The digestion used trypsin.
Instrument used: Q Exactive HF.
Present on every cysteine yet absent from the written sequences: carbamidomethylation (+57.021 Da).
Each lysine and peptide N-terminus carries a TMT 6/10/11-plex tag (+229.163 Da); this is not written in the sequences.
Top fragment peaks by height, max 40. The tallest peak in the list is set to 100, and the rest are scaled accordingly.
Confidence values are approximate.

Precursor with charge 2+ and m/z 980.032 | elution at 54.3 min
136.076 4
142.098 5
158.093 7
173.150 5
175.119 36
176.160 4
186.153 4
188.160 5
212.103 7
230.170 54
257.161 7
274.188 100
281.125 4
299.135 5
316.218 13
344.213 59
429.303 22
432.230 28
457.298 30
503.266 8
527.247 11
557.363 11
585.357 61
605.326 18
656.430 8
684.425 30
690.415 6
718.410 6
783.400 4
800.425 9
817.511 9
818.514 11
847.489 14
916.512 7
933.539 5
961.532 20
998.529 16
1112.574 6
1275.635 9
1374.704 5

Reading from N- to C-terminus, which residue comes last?
Arginine, R.

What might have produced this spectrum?
NIQVYNPTPNSLDVR
Chance of being right: 99%

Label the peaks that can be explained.
136.08 imm(Y), 158.09 y1-NH3, 175.12 y1, 212.10 NP internal, 230.17 whole tag, 257.16 y2-NH3, 274.19 y2, 281.13 PNS-H2O internal, 299.14 PNS internal, 316.22 a1, 344.21 b1, 429.30 a2, 457.30 b2, 527.25 PNSLD internal, 557.36 a3, 585.36 b3, 656.43 a4, 684.43 b4, 783.40 y7-NH3, 800.43 y7, 847.49 b5, 933.54 a6, 961.53 b6, 998.53 y9, 1112.57 y10, 1275.64 y11, 1374.70 y12

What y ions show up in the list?
y1, y2, y7, y9, y10, y11 and y12.

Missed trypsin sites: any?
No, none.

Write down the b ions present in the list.
b1, b2, b3, b4, b5 and b6.